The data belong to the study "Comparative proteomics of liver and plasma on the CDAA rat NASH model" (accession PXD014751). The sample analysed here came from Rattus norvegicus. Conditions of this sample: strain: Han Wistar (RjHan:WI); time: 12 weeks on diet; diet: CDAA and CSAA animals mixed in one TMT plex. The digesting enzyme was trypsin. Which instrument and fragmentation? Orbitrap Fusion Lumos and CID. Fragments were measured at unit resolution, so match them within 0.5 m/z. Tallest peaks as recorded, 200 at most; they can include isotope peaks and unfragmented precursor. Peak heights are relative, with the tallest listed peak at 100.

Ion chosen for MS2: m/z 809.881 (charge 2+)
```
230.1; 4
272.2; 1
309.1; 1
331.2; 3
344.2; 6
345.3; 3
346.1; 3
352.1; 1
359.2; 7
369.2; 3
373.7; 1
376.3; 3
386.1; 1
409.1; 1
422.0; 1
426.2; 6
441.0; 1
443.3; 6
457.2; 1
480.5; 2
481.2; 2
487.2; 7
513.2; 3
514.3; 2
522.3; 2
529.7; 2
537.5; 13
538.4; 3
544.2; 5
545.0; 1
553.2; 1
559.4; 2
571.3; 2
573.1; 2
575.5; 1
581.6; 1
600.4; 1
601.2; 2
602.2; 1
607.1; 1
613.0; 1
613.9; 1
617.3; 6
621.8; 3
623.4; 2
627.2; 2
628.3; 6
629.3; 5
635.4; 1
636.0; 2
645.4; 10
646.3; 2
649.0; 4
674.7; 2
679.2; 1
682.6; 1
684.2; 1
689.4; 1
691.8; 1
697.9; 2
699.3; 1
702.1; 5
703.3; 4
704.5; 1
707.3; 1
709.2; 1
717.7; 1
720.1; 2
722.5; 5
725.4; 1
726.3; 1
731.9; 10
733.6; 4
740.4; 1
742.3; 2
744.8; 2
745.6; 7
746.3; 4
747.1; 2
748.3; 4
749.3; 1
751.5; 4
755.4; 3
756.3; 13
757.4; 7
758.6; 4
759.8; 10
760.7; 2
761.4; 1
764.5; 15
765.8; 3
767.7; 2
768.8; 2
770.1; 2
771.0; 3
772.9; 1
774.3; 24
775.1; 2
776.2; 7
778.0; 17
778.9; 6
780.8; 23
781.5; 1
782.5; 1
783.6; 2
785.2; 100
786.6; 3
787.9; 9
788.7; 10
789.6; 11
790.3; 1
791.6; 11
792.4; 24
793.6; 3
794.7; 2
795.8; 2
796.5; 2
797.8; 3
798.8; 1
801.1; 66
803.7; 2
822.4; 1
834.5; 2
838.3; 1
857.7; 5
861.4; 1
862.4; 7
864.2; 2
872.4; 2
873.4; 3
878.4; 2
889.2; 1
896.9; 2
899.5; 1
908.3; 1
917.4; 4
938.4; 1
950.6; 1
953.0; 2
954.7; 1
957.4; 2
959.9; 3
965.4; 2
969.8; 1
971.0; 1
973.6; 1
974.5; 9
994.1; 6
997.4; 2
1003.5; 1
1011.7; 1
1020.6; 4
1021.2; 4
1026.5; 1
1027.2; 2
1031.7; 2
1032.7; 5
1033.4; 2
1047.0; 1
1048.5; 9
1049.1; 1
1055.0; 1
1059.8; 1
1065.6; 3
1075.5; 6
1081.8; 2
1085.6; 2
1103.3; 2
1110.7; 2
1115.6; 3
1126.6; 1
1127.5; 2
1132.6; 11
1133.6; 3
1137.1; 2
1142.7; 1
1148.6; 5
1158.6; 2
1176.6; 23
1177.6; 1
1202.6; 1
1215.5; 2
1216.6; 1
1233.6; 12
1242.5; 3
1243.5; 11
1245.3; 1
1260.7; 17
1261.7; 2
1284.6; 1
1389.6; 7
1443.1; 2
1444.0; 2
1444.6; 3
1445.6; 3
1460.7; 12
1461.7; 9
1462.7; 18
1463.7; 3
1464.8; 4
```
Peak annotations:
m/z 443.3: y4
m/z 571.3: y5 +Q
m/z 917.4: y7 +C(+57.02)W
m/z 974.5: y8 +G
m/z 1075.5: y9 +T
m/z 1132.6: y10 +G
m/z 1260.7: y11 +Q
m/z 359.2: b1 +(+229.16)-E
m/z 487.2: b2 +Q
m/z 645.4: b4 +GT
m/z 862.4: b6 +GC(+57.02)
m/z 1048.5: b7 +W
m/z 1176.6: b8 +Q
m/z 1233.6: b9 +G
m/z 1444.6: b11 +PN
m/z 369.2: y3-NH3
m/z 426.2: y4-NH3
m/z 1242.5: y11-H2O
m/z 1243.5: y11-NH3
m/z 628.3: b4-NH3
m/z 1158.6: b8-H2O
m/z 331.2: a1
m/z 1020.6: a7
m/z 801.1: prec-H2O^2
m/z 646.3: b4+i
m/z 1133.6: y10+i
m/z 1177.6: b8+i
m/z 1261.7: y11+i
m/z 1445.6: b11+i
ID: (+229.16)-EQGTGC(+57.02)WQGPNR - firm
Modified residues: a TMT 6/10/11-plex tag on the N-terminus and carbamidomethylation on C6
Elemental formula: C64[13C]4H104N21[15N]O22S
Monoisotopic mass: 1617.7521 Da
Matched intensity: 27%
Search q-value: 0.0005
Protein: Glucosidase 2 subunit beta (Prkcsh, F7EM53)
Location: 463-474
Organism: Rattus norvegicus
Termini: one end was not made by the enzyme